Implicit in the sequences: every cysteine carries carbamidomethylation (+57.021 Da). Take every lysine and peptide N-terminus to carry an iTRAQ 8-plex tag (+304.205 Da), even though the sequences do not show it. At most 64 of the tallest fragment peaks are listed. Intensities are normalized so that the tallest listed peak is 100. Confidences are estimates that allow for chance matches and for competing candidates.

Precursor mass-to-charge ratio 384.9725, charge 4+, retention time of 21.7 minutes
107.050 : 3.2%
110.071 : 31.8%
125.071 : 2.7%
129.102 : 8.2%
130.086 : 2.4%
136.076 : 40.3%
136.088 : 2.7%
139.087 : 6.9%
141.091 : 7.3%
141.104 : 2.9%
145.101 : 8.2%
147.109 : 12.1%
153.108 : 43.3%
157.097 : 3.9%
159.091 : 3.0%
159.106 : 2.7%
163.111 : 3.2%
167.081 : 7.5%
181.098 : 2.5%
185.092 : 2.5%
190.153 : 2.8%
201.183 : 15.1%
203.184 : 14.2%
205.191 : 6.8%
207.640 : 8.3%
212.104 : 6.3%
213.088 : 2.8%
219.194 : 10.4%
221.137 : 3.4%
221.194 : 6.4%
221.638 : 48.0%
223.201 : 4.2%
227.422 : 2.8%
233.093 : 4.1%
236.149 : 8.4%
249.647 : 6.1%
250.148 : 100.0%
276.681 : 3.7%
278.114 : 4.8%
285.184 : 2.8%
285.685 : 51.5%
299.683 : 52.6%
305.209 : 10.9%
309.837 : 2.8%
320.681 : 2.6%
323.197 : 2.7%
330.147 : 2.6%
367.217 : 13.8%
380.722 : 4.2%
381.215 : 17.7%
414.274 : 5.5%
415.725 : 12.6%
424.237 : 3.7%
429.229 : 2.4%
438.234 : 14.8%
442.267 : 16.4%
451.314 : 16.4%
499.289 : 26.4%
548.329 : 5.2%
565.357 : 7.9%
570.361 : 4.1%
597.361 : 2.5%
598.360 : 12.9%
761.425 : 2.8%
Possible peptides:
  HGVYNPNK (prob. 99%)
Modified residues: only the fixed ones | Calculated monoisotopic mass: 1535.8670 Da | Precursor mass error: -4.0 ppm | Bonds covered: 7 of 7 | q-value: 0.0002 | From protein: Malate dehydrogenase (MDH2, A0A8C2S6Z1) | Protein positions: 166-173 | Species: Capra hircus | Precursor neutral mass: 1535.861 Da | Residues whose order the peaks leave open: none
What each peak is: 451.314 -> y1 | 565.357 -> y2 | 442.267 -> b1 | 221.638 -> b1^2 | 499.289 -> b2 | 250.148 -> b2^2 | 598.360 -> b3 | 299.683 -> b3^2 | 761.425 -> b4 | 381.215 -> b4^2 | 438.234 -> b5^2 | 548.329 -> y2-NH3 | 323.197 -> y3-NH3^2 | 429.229 -> b5-H2O^2 | 414.274 -> a1 | 570.361 -> a3 | 129.102 -> int. GV-CO | 157.097 -> int. GV | 110.071 -> imm(H) | 136.076 -> imm(Y) | 305.209 -> cleaved tag

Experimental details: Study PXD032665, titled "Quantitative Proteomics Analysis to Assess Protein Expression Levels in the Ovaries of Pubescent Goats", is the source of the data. Organism: Capra hircus. Sample conditions: strain: Anhui white goat; material: ovary; itraq mix: prepubertal and pubertal ovaries. Digestion: trypsin. Acquired on Q Exactive HF.